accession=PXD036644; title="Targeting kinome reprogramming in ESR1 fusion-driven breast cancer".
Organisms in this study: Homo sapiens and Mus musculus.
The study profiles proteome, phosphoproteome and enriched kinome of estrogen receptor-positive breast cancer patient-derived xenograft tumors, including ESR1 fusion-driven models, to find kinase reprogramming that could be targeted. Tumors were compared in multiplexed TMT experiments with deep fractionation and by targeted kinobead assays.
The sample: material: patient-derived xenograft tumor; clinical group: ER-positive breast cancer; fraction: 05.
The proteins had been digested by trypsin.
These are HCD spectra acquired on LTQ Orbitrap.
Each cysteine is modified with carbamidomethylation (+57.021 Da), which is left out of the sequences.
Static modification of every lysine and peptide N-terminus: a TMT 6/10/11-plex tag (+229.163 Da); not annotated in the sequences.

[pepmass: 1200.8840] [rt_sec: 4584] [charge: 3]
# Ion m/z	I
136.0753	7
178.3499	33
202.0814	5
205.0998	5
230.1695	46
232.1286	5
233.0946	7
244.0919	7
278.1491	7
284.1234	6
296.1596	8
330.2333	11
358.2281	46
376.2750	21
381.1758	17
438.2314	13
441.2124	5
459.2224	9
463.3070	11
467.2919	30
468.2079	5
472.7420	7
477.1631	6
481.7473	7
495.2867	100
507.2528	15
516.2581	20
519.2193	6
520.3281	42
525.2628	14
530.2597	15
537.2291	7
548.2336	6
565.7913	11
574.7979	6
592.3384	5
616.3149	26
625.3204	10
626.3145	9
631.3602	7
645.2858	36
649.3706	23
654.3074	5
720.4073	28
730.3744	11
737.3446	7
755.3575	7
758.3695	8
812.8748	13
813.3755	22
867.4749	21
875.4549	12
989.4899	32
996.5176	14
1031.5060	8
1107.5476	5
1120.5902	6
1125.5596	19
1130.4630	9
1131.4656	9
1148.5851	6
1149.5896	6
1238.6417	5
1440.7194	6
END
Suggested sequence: QHPPADSSVTMEDMNEYSNIEEFAEGSK, almost certain
PTMs: only the fixed ones | Molecular formula: C147[13C]8H236N36[15N]2O56S2 | Calculated monoisotopic mass: 3599.6438 Da | Precursor error: -3.8 ppm | Cleavages seen: 19 of 27 | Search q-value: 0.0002 | Protein match: Heterogeneous nuclear ribonucleoprotein D-like (HNRNPDL, O14979) | Taxon: Homo sapiens | Precursor neutral mass: 3599.630 Da | Residues whose order the peaks leave open: P4-D6, M11-E12, M14-N19
Interpreted peaks:
m/z 136.0753: Y immonium
m/z 202.0814: internal SN
m/z 205.0998: internal TM-CO
m/z 230.1695: whole tag
m/z 233.0946: internal TM
m/z 244.0919: internal NE
m/z 284.1234: internal PAD
m/z 330.2333: a(1)
m/z 358.2281: b(1)
m/z 376.2750: y(1)
m/z 381.1758: internal PPAD
m/z 438.2314: b(6)(2+)
m/z 463.3070: y(2)
m/z 467.2919: a(2)
m/z 468.2079: internal PPADS
m/z 472.7420: b(7)-H2O(2+)
m/z 477.1631: internal TMED
m/z 481.7473: b(7)(2+)
m/z 495.2867: b(2)
m/z 516.2581: b(8)-H2O(2+)
m/z 520.3281: y(3)
m/z 525.2628: b(8)(2+)
m/z 565.7913: b(9)-H2O(2+)
m/z 574.7979: b(9)(2+)
m/z 592.3384: b(3)
m/z 616.3149: b(10)-H2O(2+)
m/z 625.3204: b(10)(2+)
m/z 631.3602: y(4)-H2O
m/z 649.3706: y(4)
m/z 720.4073: y(5)
m/z 755.3575: b(12)(2+)
m/z 812.8748: b(13)(2+)
m/z 813.3755: b(13)(2+)+i
m/z 867.4749: y(6)
m/z 875.4549: b(6)
m/z 996.5176: y(7)
m/z 1031.5060: b(8)-H2O
m/z 1107.5476: y(8)-H2O
m/z 1120.5902: a(9)
m/z 1125.5596: y(8)
m/z 1148.5851: b(9)
m/z 1149.5896: b(9)+i
m/z 1238.6417: y(9)